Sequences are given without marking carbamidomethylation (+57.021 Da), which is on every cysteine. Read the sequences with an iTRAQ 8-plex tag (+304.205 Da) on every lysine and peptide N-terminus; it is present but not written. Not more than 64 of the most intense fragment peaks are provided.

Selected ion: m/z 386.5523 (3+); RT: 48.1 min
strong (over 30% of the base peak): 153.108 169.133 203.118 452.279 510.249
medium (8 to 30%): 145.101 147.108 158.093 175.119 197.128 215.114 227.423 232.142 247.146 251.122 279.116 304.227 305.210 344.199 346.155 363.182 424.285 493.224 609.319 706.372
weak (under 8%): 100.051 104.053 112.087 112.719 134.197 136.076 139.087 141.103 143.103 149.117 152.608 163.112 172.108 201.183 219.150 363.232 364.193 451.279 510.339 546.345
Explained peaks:
y1 +R: 175.119
y2 +G: 232.142
y3 +M: 363.182
y4 +F: 510.249
y5 +V: 609.319
y6 +P: 706.372
b1 +F: 452.279
y1-NH3: 158.093
y2-NH3: 215.114
y3-NH3: 346.155
y4-NH3: 493.224
a1: 424.285
internal PV-CO: 169.133
internal PV: 197.128
internal VF-CO: 219.150
internal VF: 247.146
internal FM-CO: 251.122
internal FM: 279.116
internal PVF: 344.199
Imm-M: 104.053
Imm-R-NH3: 112.087
Best candidate: FPVFMGR (0.99)
PTMs: only the fixed ones; Formula: C48[13C]7H84N13[15N]O11S; Theoretical neutral mass: 1156.6370 Da; Error: -1.7 ppm; Explained intensity: 63%; Cleavages seen: 6 of 6; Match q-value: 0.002; Order not shown by the fragments: none

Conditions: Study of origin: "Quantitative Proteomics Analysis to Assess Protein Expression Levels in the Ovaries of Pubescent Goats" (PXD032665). The sample derives from Capra hircus. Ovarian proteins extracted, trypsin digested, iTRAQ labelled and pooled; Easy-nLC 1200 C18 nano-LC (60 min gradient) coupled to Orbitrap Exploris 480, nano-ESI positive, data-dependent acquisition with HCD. The sample: strain: Anhui white goat; material: ovary; itraq mix: prepubertal and pubertal ovaries. Digestion: trypsin.